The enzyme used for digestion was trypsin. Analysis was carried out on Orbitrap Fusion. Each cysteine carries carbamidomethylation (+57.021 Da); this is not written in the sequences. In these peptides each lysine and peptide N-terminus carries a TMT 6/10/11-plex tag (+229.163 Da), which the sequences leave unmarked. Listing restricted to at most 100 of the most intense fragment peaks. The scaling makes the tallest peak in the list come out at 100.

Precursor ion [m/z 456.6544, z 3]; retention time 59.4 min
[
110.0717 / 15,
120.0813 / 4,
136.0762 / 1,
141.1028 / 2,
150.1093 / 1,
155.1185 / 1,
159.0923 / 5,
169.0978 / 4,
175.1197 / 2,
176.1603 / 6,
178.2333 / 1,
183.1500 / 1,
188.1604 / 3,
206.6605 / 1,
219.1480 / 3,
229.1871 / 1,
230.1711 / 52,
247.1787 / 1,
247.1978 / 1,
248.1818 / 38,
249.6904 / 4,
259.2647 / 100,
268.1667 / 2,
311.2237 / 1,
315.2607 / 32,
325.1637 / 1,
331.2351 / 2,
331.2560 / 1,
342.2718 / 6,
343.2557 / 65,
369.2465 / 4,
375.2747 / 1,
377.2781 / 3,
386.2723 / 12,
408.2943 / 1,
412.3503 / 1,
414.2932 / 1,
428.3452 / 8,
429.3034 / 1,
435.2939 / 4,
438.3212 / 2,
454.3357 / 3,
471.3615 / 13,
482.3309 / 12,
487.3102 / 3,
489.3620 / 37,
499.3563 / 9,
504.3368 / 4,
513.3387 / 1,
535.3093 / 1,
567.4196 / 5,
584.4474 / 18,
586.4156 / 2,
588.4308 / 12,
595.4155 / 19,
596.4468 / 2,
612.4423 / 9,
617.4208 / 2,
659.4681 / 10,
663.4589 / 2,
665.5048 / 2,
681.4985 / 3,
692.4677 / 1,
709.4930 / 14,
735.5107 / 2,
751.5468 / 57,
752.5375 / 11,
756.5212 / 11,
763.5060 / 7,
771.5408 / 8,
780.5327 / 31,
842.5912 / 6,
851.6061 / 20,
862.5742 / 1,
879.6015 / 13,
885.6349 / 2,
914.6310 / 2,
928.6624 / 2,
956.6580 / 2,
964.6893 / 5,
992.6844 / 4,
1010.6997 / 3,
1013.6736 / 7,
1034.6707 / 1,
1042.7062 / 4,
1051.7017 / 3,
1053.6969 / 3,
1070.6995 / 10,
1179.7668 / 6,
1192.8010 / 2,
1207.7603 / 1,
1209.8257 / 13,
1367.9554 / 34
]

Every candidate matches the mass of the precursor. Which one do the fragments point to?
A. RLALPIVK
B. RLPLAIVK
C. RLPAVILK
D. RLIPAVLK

Candidate D. Matches among the b and y ions: 5 for A, 7 for B, 5 for C and 11 for D.

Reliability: 99%
Annotation:
mz,ion
230.1711,intact tag
268.1667,int. PAV
386.2723,b1
471.3615,a2
482.3309,b2-17
489.3620,y2
499.3563,b2
584.4474,a3
588.4308,y3
595.4155,b3-17
612.4423,b3
659.4681,y4
681.4985,a4
692.4677,b4-17
709.4930,b4
752.5375,a5
756.5212,y5
763.5060,b5-17
780.5327,b5
851.6061,a6
862.5742,b6-17
879.6015,b6
964.6893,a7
992.6844,b7
1367.9554,precursor